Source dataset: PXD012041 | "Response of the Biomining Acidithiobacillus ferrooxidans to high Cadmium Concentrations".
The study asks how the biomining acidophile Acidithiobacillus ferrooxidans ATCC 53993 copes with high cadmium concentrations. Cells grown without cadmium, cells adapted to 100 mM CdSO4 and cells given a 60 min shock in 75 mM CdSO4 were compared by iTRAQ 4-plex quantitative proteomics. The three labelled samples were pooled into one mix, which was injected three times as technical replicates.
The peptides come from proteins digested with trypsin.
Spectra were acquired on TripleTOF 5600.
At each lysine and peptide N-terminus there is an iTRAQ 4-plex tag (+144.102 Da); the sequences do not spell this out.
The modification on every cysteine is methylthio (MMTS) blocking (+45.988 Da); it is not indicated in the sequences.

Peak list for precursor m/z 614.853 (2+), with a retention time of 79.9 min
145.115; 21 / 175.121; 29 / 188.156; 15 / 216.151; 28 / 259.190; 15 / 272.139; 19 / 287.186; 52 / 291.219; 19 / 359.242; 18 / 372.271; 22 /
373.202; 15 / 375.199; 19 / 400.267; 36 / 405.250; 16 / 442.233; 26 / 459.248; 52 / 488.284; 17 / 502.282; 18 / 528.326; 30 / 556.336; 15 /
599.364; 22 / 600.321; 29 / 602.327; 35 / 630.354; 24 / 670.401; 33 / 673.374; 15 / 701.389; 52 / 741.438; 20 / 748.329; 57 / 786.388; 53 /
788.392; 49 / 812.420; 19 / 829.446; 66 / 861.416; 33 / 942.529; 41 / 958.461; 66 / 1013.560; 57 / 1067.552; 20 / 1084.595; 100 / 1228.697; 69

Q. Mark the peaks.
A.
- 175.121: y1 +R
- 359.242: y3 +AL
- 488.284: y4 +E
- 630.354: y6 +AA
- 701.389: y7 +A
- 829.446: y8 +Q
- 942.529: y9 +L
- 1013.560: y10 +A
- 287.186: b2 +AA
- 400.267: b3 +L
- 528.326: b4 +Q
- 599.364: b5 +A
- 670.401: b6 +A
- 741.438: b7 +A
- 812.420: y8-NH3
- 259.190: a2
- 372.271: a3

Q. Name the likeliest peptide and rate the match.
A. AALQAAAEALR, probability 99%